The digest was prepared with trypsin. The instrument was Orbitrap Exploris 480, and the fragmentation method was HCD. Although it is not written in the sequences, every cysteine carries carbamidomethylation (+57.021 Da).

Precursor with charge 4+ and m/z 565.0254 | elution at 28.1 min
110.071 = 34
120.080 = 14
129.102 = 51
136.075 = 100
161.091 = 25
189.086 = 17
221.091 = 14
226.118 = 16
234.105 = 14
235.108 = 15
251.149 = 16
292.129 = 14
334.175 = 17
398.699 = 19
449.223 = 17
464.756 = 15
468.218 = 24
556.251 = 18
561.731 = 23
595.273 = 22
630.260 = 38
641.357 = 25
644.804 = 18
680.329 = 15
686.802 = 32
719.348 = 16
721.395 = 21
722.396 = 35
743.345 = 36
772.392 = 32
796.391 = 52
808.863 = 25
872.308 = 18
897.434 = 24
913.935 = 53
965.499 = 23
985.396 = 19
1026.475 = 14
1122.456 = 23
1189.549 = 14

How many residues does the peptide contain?
Length: 19 residues.

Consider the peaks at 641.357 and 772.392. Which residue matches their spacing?
The peaks are 131.035 apart, matching methionine (M) with residue mass 131.040.

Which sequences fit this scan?
TSNKPLMIIHHLDECPHSQ
P(correct): 99%

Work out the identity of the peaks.
mz,ion
110.071,imm. H
161.091,a2
189.086,b2
234.105,y2
251.149,internal-IH
468.218,y4
561.731,y9^2
630.260,y10^2
641.357,b6
686.802,y11^2
719.348,y18^3
743.345,y12^2
772.392,b7
808.863,y13^2
872.308,y7
913.935,y15^2
985.396,y8
1122.456,y9

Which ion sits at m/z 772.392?
At m/z 772.392 the ion is b7, which denotes the first 7 residues (TSNKPLM), charge 1+.

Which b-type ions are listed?
b2, b6 and b7.

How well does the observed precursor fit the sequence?
-2.4 ppm, based on a calculated m/z of 565.0268.

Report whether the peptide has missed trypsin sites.
There are none.